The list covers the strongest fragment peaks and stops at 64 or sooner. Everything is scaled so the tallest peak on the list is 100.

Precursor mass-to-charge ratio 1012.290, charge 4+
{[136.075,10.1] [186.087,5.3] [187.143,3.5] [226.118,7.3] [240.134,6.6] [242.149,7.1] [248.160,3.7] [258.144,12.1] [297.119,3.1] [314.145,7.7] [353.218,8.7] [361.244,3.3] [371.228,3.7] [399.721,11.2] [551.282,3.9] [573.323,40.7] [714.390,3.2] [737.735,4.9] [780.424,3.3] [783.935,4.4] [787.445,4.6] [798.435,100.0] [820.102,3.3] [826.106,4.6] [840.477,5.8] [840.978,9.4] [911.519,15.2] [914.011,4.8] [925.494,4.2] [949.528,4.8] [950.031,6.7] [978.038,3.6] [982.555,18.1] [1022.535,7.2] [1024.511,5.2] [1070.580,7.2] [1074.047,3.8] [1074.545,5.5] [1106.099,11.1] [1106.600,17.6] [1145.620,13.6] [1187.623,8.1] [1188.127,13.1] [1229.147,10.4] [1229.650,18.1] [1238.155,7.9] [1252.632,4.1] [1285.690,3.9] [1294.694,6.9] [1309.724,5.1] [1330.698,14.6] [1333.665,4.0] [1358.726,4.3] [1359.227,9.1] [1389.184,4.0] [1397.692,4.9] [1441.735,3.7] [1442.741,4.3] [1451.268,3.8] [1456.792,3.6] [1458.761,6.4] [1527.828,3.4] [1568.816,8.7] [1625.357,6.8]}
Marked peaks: 248.16: y(2)+, 361.24: y(3)+, 573.32: y(5)+, 798.44: y(7)+, 399.72: y(7)++, 911.52: y(8)+, 982.56: y(9)+, 1145.62: y(10)+, 1330.70: y(12)+, 1458.76: y(13)+, 258.14: b(3)+, 371.23: b(4)+, 787.45: b(7)+, 783.94: b(15)++, 840.48: b(16)++, 914.01: b(17)++, 949.53: b(18)++, 978.04: b(19)++, 1070.58: b(21)++, 1106.10: b(22)++, 737.74: b(22)+++, 1187.62: b(23)++, 1238.16: b(24)++, 1294.69: b(25)++, 1358.73: b(26)++, 1451.27: b(28)++, 780.42: y(7)-H2O+, 1441.74: y(13)-NH3+, 240.13: b(3)-H2O+, 353.22: b(4)-H2O+, 1229.15: b(24)-H2O++, 1229.65: b(24)-NH3++, 1285.69: b(25)-H2O++, 1442.74: b(28)-NH3++, 186.09: int. GQ, 226.12: int. PQ, 242.15: int. IQ, 314.15: int. QGQ, 551.28: int. PQPDL, 136.08: immonium Y, 840.98: b(16)++ 13C, 950.03: b(18)++ 13C, 1106.60: b(22)++ 13C, 1188.13: b(23)++ 13C, 1359.23: b(26)++ 13C
Peptide: GVTIPYRPKPSSSPVIFAGGQAYTIQGQYAIPQPDLTK, near certain
Modified residues: none
Backbone bonds with an ion: 21 of 37

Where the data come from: Organism of origin: Homo sapiens. The peptides result from digestion with trypsin. Instrument used: Orbitrap Fusion Lumos. Fragmentation used: HCD.